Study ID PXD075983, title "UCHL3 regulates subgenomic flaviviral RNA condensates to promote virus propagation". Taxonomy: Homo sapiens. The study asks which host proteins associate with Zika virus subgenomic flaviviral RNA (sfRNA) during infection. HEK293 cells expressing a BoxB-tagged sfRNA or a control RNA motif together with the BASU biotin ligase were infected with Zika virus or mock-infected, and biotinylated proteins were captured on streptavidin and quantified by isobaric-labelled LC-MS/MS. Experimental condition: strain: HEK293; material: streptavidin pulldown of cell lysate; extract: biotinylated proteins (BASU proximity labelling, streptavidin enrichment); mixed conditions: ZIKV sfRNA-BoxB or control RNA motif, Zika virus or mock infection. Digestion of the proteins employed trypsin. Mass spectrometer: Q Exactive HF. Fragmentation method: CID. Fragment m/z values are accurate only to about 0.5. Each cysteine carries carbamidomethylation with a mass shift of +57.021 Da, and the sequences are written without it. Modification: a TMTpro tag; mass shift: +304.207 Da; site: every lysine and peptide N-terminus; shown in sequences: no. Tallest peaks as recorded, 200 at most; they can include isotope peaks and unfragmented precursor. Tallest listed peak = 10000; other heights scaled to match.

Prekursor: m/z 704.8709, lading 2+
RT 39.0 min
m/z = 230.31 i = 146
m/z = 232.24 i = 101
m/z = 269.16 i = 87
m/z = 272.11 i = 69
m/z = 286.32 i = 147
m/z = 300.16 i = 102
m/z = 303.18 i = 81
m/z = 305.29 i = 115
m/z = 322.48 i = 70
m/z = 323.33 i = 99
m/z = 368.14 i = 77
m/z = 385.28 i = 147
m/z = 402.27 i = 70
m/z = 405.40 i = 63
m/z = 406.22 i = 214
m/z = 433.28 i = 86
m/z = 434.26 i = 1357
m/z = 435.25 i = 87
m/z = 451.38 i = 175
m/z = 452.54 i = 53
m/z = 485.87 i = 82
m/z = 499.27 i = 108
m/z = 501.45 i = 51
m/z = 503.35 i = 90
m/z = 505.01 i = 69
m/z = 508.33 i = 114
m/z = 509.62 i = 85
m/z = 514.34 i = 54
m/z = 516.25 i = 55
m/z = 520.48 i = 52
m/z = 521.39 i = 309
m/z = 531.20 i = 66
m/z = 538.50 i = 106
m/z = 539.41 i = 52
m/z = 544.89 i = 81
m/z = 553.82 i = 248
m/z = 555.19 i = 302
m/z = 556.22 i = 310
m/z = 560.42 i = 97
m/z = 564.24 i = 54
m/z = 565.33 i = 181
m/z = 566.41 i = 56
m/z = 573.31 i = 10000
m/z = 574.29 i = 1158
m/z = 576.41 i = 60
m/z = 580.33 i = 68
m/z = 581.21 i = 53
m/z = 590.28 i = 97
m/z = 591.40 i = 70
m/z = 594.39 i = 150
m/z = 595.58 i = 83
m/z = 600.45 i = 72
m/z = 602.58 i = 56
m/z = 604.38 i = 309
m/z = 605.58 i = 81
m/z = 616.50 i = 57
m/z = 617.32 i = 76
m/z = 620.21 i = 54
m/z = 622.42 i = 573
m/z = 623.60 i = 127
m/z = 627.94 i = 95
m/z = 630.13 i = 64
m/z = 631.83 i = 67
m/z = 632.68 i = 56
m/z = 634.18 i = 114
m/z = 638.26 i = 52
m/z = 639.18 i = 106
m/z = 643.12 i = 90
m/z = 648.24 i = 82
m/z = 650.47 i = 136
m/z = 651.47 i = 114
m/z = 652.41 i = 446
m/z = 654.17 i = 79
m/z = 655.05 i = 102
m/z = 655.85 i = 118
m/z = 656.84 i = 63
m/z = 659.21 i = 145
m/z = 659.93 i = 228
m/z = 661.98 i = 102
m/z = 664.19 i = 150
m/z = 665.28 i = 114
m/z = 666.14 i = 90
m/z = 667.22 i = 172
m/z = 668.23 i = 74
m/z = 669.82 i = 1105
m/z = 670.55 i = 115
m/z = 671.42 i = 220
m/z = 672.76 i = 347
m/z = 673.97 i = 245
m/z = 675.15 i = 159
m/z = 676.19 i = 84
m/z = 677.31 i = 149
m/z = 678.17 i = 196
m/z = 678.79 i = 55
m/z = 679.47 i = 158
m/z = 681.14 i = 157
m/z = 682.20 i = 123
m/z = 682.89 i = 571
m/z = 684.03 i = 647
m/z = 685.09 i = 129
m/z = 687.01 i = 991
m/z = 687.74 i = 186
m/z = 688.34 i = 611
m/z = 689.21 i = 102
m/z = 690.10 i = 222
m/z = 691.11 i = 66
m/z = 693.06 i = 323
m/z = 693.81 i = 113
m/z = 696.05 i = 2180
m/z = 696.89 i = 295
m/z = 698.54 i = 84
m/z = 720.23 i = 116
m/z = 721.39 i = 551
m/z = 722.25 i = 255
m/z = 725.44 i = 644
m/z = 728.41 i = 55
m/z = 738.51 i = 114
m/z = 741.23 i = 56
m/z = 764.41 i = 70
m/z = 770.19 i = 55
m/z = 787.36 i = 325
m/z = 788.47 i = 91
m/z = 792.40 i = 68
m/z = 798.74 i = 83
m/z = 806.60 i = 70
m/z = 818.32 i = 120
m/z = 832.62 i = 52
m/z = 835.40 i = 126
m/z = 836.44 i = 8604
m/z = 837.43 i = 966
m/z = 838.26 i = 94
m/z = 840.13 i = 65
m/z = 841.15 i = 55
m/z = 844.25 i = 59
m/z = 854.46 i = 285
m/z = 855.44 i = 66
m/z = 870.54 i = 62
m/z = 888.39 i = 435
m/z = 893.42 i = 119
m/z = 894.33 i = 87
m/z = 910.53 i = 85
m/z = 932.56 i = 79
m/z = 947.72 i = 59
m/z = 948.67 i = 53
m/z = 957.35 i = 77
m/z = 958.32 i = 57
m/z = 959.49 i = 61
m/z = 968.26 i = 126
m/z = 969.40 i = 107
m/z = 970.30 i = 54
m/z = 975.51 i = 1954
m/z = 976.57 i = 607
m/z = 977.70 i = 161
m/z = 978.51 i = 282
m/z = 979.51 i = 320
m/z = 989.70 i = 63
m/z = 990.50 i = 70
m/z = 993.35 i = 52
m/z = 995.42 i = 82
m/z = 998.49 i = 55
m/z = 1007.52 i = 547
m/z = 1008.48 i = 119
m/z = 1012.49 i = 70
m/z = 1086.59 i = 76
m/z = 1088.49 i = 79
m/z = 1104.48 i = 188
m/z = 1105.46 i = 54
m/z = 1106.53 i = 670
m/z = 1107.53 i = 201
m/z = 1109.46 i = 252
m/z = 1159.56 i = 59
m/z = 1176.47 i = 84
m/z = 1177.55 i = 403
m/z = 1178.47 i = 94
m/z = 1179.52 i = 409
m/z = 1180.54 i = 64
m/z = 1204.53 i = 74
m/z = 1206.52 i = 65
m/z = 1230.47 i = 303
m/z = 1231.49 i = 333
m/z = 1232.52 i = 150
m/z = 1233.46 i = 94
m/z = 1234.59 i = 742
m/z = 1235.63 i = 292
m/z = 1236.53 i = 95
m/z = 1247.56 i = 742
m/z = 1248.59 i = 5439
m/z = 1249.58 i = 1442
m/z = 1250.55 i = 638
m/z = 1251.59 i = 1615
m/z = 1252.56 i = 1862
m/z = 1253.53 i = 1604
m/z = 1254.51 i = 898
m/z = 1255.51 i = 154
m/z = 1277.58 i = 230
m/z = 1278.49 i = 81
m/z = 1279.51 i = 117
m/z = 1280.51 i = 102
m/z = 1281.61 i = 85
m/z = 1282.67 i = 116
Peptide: ESTVDGNVQR
Confidence: 0.99
Elemental formula: C51[13C]7H98N16[15N]2O22
Precursor error: -0.4 ppm
Matched intensity: 48%
From protein: Glutamate-rich protein 5 (ERICH5, Q6P6B1)
Protein's organism: Homo sapiens
Ion assignments: 573.31: y_5, 688.34: y_6, 787.36: y_7, 888.39: y_8, 975.51: y_9, 434.26: b_1, 521.39: b_2, 622.42: b_3, 721.39: b_4, 836.44: b_5, 1007.52: b_7, 1106.53: b_8, 1234.59: b_9, 556.22: y_5-NH3, 604.38: b_3-H2O, 406.22: a_1, 979.51: a_7, 696.05: precursor-H2O(2+), 435.25: b_1+i, 574.29: y_5+i, 623.60: b_3+i, 689.21: y_6+i, 722.25: b_4+i, 788.47: y_7+i, 837.43: b_5+i, 976.57: y_9+i, 1008.48: b_7+i, 1107.53: b_8+i, 1235.63: b_9+i